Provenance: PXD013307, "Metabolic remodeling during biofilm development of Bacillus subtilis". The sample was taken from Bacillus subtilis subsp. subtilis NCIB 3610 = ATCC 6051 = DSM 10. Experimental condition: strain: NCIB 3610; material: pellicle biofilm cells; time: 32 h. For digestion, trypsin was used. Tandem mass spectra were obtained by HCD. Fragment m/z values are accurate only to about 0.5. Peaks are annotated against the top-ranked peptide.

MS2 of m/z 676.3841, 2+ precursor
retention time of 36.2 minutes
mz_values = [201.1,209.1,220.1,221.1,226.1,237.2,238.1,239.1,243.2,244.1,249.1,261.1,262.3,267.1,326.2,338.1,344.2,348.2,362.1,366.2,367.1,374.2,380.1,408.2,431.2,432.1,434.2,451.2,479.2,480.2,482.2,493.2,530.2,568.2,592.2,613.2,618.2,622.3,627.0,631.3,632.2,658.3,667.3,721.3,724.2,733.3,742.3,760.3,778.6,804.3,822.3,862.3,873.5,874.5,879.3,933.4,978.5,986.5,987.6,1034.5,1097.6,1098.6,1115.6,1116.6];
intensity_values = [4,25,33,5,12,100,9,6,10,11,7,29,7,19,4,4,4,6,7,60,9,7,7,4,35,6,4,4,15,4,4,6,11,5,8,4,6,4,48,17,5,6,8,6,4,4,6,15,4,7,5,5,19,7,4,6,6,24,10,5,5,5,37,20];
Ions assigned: {"261.1": "y2", "374.2": "y3", "431.2": "y4", "530.2": "y5", "631.3": "y6", "760.3": "y7", "873.5": "y8", "986.5": "y9", "1115.6": "y10", "627.0": "y11^2", "237.2": "b2", "366.2": "b3", "479.2": "b4", "592.2": "b5", "721.3": "b6", "822.3": "b7", "978.5": "b9", "243.2": "y2-H2O", "244.1": "y2-NH3", "613.2": "y6-H2O", "742.3": "y7-H2O", "1097.6": "y10-H2O", "348.2": "b3-H2O", "804.3": "b7-H2O", "209.1": "a2", "338.1": "a3", "451.2": "a4", "667.3": "p-H2O^2", "367.1": "b3 iso1", "432.1": "y4 iso1", "480.2": "b4 iso1", "632.2": "y6 iso1", "874.5": "y8 iso1", "987.6": "y9 iso1", "1116.6": "y10 iso1"}
Best candidate: VHELLETVGLNK
Match probability: 99%
Modifications: none
Molecular formula: C60H102N16O19
Precursor error: +2.2 ppm
Source protein: Oligopeptide transport ATP-binding protein OppF (oppF, P24137)
Residues: 130-141
Species: Bacillus subtilis
Observed mass: 1350.754 Da